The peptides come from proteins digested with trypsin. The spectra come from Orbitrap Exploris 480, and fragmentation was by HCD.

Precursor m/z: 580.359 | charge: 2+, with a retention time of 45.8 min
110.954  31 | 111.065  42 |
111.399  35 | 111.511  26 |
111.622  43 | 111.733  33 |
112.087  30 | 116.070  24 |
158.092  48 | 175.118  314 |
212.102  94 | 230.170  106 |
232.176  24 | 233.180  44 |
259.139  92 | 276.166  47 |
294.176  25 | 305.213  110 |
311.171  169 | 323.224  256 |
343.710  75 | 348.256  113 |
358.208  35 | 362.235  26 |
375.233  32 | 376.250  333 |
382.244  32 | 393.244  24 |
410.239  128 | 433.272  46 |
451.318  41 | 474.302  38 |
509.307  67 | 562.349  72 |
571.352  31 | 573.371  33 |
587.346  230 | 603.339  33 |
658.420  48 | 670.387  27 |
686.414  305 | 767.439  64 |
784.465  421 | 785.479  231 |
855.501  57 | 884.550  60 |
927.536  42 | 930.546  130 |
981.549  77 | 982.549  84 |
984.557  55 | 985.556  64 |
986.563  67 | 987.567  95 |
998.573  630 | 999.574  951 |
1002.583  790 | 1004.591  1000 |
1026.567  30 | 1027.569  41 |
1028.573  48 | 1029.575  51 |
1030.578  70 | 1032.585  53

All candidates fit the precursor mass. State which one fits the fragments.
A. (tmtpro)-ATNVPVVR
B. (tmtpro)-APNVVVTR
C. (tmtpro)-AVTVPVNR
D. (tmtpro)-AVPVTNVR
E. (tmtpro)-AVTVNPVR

B
Ion types: b and y; matched: 3 for A, 11 for B, 3 for C, 3 for D and 3 for E.

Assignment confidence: 99%
Matched peaks: 112.087: imm(R-NH3), 158.092: y1-NH3, 175.118: y1, 259.139: y2-NH3, 276.166: y2, 305.213: cleaved tag, 311.171: internal-PNV, 348.256: a1, 358.208: y3-NH3, 375.233: y3, 376.250: b1, 410.239: internal-PNVV, 474.302: y4, 509.307: internal-PNVVV, 571.352: parent-H2O²⁺, 573.371: y5, 587.346: b3, 658.420: a4, 670.387: y6-NH3, 686.414: b4, 767.439: y7-NH3, 784.465: y7, 785.479: b5, 884.550: b6